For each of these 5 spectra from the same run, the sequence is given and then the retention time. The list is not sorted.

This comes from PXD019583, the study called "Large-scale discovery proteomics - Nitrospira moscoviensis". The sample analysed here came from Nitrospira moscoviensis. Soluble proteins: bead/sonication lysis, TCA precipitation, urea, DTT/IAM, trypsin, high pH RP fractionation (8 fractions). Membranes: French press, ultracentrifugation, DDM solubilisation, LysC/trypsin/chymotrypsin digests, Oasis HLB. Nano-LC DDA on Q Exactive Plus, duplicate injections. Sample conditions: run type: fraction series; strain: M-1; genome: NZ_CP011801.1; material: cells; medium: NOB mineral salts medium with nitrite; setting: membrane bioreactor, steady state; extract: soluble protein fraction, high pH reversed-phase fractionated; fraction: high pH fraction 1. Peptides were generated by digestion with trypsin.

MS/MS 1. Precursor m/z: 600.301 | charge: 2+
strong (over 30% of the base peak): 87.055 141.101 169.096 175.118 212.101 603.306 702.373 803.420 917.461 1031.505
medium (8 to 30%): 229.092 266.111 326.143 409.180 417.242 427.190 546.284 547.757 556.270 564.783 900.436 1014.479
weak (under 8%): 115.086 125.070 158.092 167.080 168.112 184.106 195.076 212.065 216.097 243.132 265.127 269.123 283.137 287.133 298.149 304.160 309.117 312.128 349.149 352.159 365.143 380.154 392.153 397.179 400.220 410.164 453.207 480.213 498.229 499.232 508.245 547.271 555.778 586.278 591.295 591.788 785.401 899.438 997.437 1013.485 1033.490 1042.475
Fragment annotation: 175.12 is y1 +R; 304.16 is y2 +E; 417.24 is y3 +L; 546.28 is y4 +E; 603.31 is y5 +G; 702.37 is y6 +V; 803.42 is y7 +T; 917.46 is y8 +N; 1031.51 is y9 +N; 564.78 is y10²⁺ +P; 169.10 is b2 +AP; 283.14 is b3 +N; 397.18 is b4 +N; 498.23 is b5 +T; 158.09 is y1-NH3; 287.13 is y2-NH3; 400.22 is y3-NH3; 586.28 is y5-NH3; 900.44 is y8-NH3; 1013.49 is y9-H2O; 1014.48 is y9-NH3; 555.78 is y10-H2O²⁺; 556.27 is y10-NH3²⁺; 265.13 is b3-H2O; 266.11 is b3-NH3; 380.15 is b4-NH3; 480.21 is b5-H2O; 141.10 is a2; 591.30 is precursor-H2O²⁺; 591.79 is precursor-NH3²⁺; 184.11 is int(PN-CO); 212.10 is int(PN); 216.10 is int(NT); 229.09 is int(NN); 243.13 is int(EL); 326.14 is int(PNN); 427.19 is int(PNNT); 87.06 is imm N
Top candidate: APNNTVGELER
Confidence: near certain, 99%
Elution time: 27.7 minutes

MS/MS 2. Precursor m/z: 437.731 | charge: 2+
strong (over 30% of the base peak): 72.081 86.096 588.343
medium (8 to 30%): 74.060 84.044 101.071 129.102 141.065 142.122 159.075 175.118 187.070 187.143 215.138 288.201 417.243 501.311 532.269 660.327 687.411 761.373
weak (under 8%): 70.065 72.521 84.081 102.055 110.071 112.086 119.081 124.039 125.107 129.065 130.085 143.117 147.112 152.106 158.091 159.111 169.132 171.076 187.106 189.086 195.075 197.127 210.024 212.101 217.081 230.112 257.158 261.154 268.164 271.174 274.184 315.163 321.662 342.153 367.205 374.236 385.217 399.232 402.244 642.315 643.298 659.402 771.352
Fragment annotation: 175.12 is y1 +R; 288.20 is y2 +L; 417.24 is y3 +E; 532.27 is y4 +D; 660.33 is y5 +Q; 761.37 is y6 +T; 215.14 is b2 +LT; 158.09 is y1-NH3; 271.17 is y2-NH3; 399.23 is y3-H2O; 642.32 is y5-H2O; 643.30 is y5-NH3; 321.66 is y5-H2O²⁺; 197.13 is b2-H2O; 187.14 is a2; 212.10 is int(TQ-H2O); 230.11 is int(TQ); 74.06 is imm T; 84.04 is imm E-H2O; 86.10 is imm L/I; 101.07 is imm Q; 102.06 is imm E; 112.09 is imm R-NH3
Top candidate: LTQDELR
Confidence: near certain, 99%
Elution time: 18.2 minutes

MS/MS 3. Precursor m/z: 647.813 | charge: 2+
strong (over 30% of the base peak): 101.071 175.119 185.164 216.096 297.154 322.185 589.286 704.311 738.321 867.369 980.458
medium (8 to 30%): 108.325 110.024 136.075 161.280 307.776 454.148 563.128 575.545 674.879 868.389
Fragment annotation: 175.12 is y1 +R; 589.29 is y5; 704.31 is y6 +D; 867.37 is y7 +Y; 980.46 is y8 +I; 297.15 is b3-H2O; 216.10 is int(SQ); 101.07 is imm Q; 136.08 is imm Y
Top candidate: VSQIYDGEVER
Confidence: near certain, 99%
Elution time: 34.7 minutes

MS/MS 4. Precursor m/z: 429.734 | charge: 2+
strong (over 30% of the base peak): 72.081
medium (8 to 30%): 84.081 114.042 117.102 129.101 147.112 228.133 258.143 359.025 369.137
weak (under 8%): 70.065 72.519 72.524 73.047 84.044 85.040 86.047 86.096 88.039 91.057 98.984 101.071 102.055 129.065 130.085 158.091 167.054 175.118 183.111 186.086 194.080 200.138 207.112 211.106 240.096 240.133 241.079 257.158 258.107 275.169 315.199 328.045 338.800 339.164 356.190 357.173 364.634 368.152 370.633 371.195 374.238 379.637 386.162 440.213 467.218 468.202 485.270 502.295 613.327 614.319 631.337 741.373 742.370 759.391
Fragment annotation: 147.11 is y1 +K; 275.17 is y2 +Q; 374.24 is y3 +V; 502.30 is y4 +Q; 631.34 is y5 +E; 759.39 is y6 +Q; 228.13 is b2 +VQ; 357.17 is b3 +E; 129.10 is y1-H2O; 130.09 is y1-NH3; 257.16 is y2-H2O; 258.14 is y2-NH3; 485.27 is y4-NH3; 613.33 is y5-H2O; 742.37 is y6-NH3; 371.20 is y6-H2O²⁺; 211.11 is b2-NH3; 339.16 is b3-H2O; 467.22 is b4-H2O; 468.20 is b4-NH3; 200.14 is a2; 240.10 is int(QE-H2O); 258.11 is int(QE); 356.19 is int(QVQ); 368.15 is int(QEQ-H2O); 386.16 is int(QEQ); 72.08 is imm V; 84.04 is imm E-H2O; 84.08 is imm K-NH3; 101.07 is imm Q; 102.06 is imm E
Top candidate: VQEQVQK
Confidence: near certain, 99%
Elution time: 2.5 minutes

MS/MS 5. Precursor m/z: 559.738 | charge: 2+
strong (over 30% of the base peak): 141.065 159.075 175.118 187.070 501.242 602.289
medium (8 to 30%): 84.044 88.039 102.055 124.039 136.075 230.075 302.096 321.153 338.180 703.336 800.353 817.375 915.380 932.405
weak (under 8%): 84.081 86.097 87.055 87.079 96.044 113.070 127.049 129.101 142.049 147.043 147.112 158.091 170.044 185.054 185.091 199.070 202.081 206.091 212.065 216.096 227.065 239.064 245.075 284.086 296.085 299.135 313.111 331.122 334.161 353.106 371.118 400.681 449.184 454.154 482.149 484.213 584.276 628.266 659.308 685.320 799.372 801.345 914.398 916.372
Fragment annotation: 175.12 is y1 +R; 338.18 is y2 +Y; 501.24 is y3 +Y; 602.29 is y4 +T; 703.34 is y5 +T; 817.38 is y6 +N; 932.41 is y7 +D; 187.07 is b2 +GE; 302.10 is b3 +D; 158.09 is y1-NH3; 321.15 is y2-NH3; 484.21 is y3-NH3; 584.28 is y4-H2O; 685.32 is y5-H2O; 799.37 is y6-H2O; 800.35 is y6-NH3; 400.68 is y6-NH3²⁺; 914.40 is y7-H2O; 915.38 is y7-NH3; 284.09 is b3-H2O; 159.08 is a2; 202.08 is int(DN-CO); 216.10 is int(NT); 227.07 is int(ED-H2O); 230.08 is int(DN); 245.08 is int(ED); 313.11 is int(DNT-H2O); 331.12 is int(DNT); 84.04 is imm E-H2O; 87.06 is imm N; 88.04 is imm D; 102.06 is imm E; 136.08 is imm Y
Top candidate: GEDNTTYYR
Confidence: near certain, 99%
Elution time: 18.4 minutes